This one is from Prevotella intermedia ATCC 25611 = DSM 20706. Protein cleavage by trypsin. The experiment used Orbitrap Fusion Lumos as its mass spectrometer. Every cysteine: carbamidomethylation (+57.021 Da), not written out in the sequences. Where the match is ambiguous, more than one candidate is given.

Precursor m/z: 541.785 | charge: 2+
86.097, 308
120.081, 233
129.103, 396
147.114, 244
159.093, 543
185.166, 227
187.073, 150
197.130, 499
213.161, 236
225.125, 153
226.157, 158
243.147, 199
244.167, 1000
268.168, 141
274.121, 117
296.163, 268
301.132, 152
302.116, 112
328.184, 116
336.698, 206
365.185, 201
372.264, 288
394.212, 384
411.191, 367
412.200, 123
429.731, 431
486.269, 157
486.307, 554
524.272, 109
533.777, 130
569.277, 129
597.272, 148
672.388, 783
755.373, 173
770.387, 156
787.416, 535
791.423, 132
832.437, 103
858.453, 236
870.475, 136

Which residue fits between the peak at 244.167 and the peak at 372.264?
A residue mass of 128.095, that of lysine (K), matches the observed gap of 128.097.

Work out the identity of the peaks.
86.097 is Imm-L/I, 129.103 is y1-H2O, 147.114 is y1, 159.093 is Imm-W, 187.073 is AD internal, 197.130 is a2, 225.125 is b2, 226.157 is y2-H2O, 243.147 is NK internal, 244.167 is y2, 268.168 is a3, 274.121 is DW-CO internal, 296.163 is b3, 301.132 is WN internal, 302.116 is DW internal, 328.184 is y5-NH3^2, 336.698 is y5^2, 372.264 is y3, 394.212 is y6^2, 411.191 is b4, 429.731 is y7^2, 486.269 is y8^2, 486.307 is y4, 569.277 is a5, 597.272 is b5, 672.388 is y5, 770.387 is y6-NH3, 787.416 is y6, 858.453 is y7

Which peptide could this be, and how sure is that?
[Gln->pyro-Glu]-QLADWNKPK
How sure: 0.99

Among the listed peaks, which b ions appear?
b2, b3, b4 and b5.